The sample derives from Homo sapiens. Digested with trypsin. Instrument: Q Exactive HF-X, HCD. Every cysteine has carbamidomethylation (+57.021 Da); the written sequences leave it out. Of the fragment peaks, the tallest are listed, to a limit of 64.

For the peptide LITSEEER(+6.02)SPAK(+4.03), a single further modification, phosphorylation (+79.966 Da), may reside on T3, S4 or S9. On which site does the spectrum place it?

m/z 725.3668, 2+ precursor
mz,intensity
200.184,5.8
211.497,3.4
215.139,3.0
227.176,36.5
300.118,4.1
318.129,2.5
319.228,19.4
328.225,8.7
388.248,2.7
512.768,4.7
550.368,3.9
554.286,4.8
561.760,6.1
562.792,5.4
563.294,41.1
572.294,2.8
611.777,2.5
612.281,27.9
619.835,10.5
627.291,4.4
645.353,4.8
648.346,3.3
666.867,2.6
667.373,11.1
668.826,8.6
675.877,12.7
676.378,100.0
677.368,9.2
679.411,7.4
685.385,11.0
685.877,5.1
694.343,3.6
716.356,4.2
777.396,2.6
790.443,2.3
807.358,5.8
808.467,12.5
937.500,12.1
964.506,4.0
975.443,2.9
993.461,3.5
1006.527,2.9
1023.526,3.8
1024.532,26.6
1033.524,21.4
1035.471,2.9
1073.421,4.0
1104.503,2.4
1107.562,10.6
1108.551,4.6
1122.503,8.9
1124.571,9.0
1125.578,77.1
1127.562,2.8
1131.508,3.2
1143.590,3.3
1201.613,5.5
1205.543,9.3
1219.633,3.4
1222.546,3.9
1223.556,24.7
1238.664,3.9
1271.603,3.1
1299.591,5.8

S9 bears the modification, and the peptide is LITSEEER(+6.02)S(+79.97)PAK(+4.03). y5 at 648.346, b8 at 964.506 and y8 at 1035.471 can be matched with the modification on S9, but not with it on S4. S9 accounts for b3 at 328.225, y9^2+ at 561.760 and y9 at 1122.503, which T3 cannot do.

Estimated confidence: 99%
Annotation:
- 319.23: y3
- 648.35: y5
- 777.40: y6
- 1035.47: y8
- 1122.50: y9
- 561.76: y9^2+
- 1223.56: y10
- 612.28: y10^2+
- 668.83: y11^2+
- 227.18: b2
- 328.23: b3
- 964.51: b8
- 1131.51: b9
- 1299.59: b11
- 388.25: y4-H3PO4
- 550.37: y5-H3PO4
- 679.41: y6-H3PO4
- 808.47: y7-H3PO4
- 937.50: y8-H3PO4
- 1024.53: y9-H3PO4
- 1104.50: y9-H2O
- 512.77: y9-H3PO4^2+
- 1125.58: y10-H3PO4
- 1205.54: y10-H2O
- 563.29: y10-H3PO4^2+
- 1238.66: y11-H3PO4
- 619.84: y11-H3PO4^2+
- 1033.52: b9-H3PO4
- 1201.61: b11-H3PO4
- 1271.60: a11
- 676.38: precursor-H3PO4^2+
- 716.36: precursor-H2O^2+
- 215.14: int IT
- 300.12: int TSE-H2O
- 318.13: int TSE